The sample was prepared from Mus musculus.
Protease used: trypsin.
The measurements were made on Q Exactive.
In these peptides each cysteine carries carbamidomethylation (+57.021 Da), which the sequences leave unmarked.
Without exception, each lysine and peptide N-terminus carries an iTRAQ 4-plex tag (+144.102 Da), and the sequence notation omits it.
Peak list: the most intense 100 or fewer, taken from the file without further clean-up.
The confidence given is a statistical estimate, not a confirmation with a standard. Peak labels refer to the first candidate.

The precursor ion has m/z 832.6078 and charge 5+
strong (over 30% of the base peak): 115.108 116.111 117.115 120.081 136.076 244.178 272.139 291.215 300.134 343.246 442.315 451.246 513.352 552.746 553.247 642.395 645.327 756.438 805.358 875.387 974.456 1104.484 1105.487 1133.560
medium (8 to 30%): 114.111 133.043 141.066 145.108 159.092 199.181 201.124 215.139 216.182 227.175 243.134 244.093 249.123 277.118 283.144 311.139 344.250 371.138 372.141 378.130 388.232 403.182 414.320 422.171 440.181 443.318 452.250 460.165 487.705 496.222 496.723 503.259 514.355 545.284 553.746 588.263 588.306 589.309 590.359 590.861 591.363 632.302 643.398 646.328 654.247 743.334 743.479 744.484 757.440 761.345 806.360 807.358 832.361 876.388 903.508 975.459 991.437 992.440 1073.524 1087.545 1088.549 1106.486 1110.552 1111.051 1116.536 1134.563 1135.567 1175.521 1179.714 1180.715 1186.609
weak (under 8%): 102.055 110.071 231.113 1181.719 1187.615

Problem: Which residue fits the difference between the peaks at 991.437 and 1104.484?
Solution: The two peaks differ by 113.047; this matches proline (P) with oxidation, residue mass 113.048.

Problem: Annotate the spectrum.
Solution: {"291.22": "y1 +K", "451.25": "y2 +C", "588.31": "y3 +H", "645.33": "y4 +G", "805.36": "y5 +C", "403.18": "y5 2+", "991.44": "y6 +W", "496.22": "y6 2+", "1104.48": "y7 +P(ox)", "552.75": "y7 2+", "1175.52": "y8 +A", "588.26": "y8 2+", "743.33": "y10 2+ +FY", "244.18": "b1 +V", "343.25": "b2 +V", "442.32": "b3 +V", "513.35": "b4 +A", "642.40": "b5 +E", "756.44": "b6 +N", "903.51": "b7 +F", "1133.56": "b9 +DD", "1110.55": "b17 2+", "487.71": "y6-NH3 2+", "1116.54": "b9-NH3", "216.18": "a1", "414.32": "a3", "199.18": "int(LI-CO)", "215.14": "int(IE-CO)", "227.18": "int(LI)", "243.13": "int(IE)", "244.09": "int(EN)", "249.12": "int(EF-CO)", "272.14": "int(P(ox)W-CO)", "277.12": "int(EF)", "283.14": "int(FY-CO)", "300.13": "int(P(ox)W)", "311.14": "int(FY)", "378.13": "int(FDD)", "388.23": "int(DK)", "422.17": "int(EFY-H2O)", "440.18": "int(EFY)", "460.17": "int(P(ox)WC)", "503.26": "int(DKD)", "632.30": "int(EDKD)", "654.25": "int(P(ox)WCGH)", "102.06": "immonium E", "110.07": "immonium H", "120.08": "immonium F", "133.04": "immonium C(cam)", "136.08": "immonium Y", "159.09": "immonium W", "145.11": "intact tag", "114.11": "reporter", "115.11": "reporter", "116.11": "reporter", "117.12": "reporter", "344.25": "b2 iso1", "443.32": "b3 iso1", "452.25": "y2 iso1", "496.72": "y6 2+ iso1", "514.36": "b4 iso1", "553.25": "y7 2+ iso1", "553.75": "y7 2+ iso2", "589.31": "y3 iso1", "643.40": "b5 iso1", "646.33": "y4 iso1", "757.44": "b6 iso1", "806.36": "y5 iso1", "807.36": "y5 iso2", "992.44": "y6 iso1", "1105.49": "y7 iso1", "1106.49": "y7 iso2", "1111.05": "b17 2+ iso1", "1134.56": "b9 iso1", "1135.57": "b9 iso2"}

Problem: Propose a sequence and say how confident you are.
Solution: VVVAENFDDIVNEEDKDVLIEFYAP(ox)WCGHCK
Estimated probability: 0.85

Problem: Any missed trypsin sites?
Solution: Total missed: 1 (after K16).